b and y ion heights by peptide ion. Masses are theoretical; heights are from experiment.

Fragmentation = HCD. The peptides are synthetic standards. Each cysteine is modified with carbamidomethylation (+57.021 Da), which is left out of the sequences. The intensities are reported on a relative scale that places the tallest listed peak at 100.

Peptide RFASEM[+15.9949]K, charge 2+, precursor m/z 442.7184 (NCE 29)
<pre>
147.113, 40% "y1"
294.148, 17% "y2"
375.214, 12% "b3"
462.246, 11% "b4"
591.289, 100% "b5"
738.324, 9% "b6"
</pre>

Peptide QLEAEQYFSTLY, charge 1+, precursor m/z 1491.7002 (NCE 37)
<pre>
182.081, 4% "y1"
242.150, 82% "b2"
295.165, 7% "y2"
371.193, 100% "b3"
442.230, 31% "b4"
571.272, 38% "b5"
699.331, 12% "b6"
862.394, 6% "b7"
</pre>

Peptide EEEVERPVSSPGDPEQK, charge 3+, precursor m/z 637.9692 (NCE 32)
<pre>
147.113, 8% "y1"
259.092, 13% "b2"
275.171, 14% "y2"
385.688, 72% "y7²⁺"
388.135, 6% "b3"
429.204, 6% "y8²⁺"
501.267, 100% "y4"
570.780, 1% "y11²⁺"
616.294, 4% "y5"
620.296, 2% "b11²⁺"
648.831, 9% "y12²⁺"
673.315, 18% "y6"
713.352, 41% "y13²⁺"
762.886, 23% "y14²⁺"
770.368, 63% "y7"
772.347, 4% "b6"
827.408, 36% "y15²⁺"
857.400, 11% "y8"
891.929, 4% "y16²⁺"
944.432, 11% "y9"
968.468, 4% "b8"
1140.553, 2% "y11"
1142.532, 6% "b10"
</pre>

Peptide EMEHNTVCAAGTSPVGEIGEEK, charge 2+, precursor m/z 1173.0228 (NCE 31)
<pre>
147.113, 17% "y1"
261.090, 5% "b2"
276.155, 42% "y2"
405.198, 8% "y3"
462.219, 100% "y4"
527.192, 35% "b4"
575.304, 64% "y5"
641.235, 45% "b5"
704.346, 15% "y6"
742.282, 42% "b6"
761.368, 91% "y7"
841.351, 47% "b7"
860.436, 5% "y8"
957.489, 98% "y9"
978.460, 18% "y19²⁺"
1001.382, 23% "b8"
1042.981, 7% "y20²⁺"
1044.521, 35% "y10"
1072.419, 25% "b9"
1108.502, 4% "y21²⁺"
1143.456, 30% "b10"
1145.568, 14% "y11"
1200.477, 9% "b11"
1202.590, 56% "y12"
1273.627, 34% "y13"
1301.525, 9% "b12"
1344.664, 27% "y14"
1388.557, 13% "b13"
1504.695, 50% "y15"
1584.678, 10% "b15"
1603.763, 17% "y16"
1704.811, 9% "y17"
1770.742, 7% "b17"
1818.854, 8% "y18"
1883.826, 3% "b18"
</pre>

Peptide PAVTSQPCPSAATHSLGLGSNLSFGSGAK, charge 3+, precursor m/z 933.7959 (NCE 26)
<pre>
147.113, 5% "y1"
169.097, 44% "b2"
268.166, 41% "b3"
369.213, 18% "b4"
419.225, 6% "y5"
456.245, 4% "b5"
566.293, 32% "y6"
584.304, 35% "b6"
653.325, 12% "y7"
746.846, 5% "b15²⁺"
766.397, 7% "y16²⁺"
766.409, 7% "y8"
831.899, 4% "b17²⁺"
880.452, 6% "y9"
980.000, 17% "y21²⁺"
1024.506, 25% "y11"
1060.016, 6% "y22²⁺"
1108.542, 100% "y23²⁺"
1137.590, 4% "y12"
1194.611, 21% "y13"
1216.087, 13% "y25²⁺"
1266.611, 28% "y26²⁺"
1307.695, 6% "y14"
1316.145, 7% "y27²⁺"
1394.727, 13% "y15"
</pre>

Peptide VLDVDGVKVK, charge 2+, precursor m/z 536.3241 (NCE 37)
<pre>
147.113, 22% "y1"
213.160, 41% "b2"
246.181, 12% "y2"
328.187, 38% "b3"
372.734, 3% "y7²⁺"
374.276, 40% "y3"
430.248, 4% "y8²⁺"
473.345, 5% "y4"
486.790, 8% "y9²⁺"
530.366, 47% "y5"
599.304, 4% "b6"
645.393, 44% "y6"
744.461, 35% "y7"
826.467, 7% "b8"
859.488, 100% "y8"
972.572, 20% "y9"
</pre>

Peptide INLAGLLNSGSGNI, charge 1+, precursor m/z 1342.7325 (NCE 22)
<pre>
228.134, 2% "b2"
341.218, 3% "b3"
390.198, 2% "y4"
412.255, 4% "b4"
447.220, 4% "y5"
469.277, 12% "b5"
534.252, 11% "y6"
582.361, 56% "b6"
648.295, 100% "y7"
695.445, 65% "b7"
761.379, 94% "y8"
809.488, 77% "b8"
874.463, 24% "y9"
896.520, 69% "b9"
931.484, 100% "y10"
953.541, 22% "b10"
1002.521, 43% "y11"
1040.573, 43% "b11"
1097.595, 25% "b12"
1115.605, 42% "y12"
1211.638, 71% "b13"
1229.648, 9% "y13"
</pre>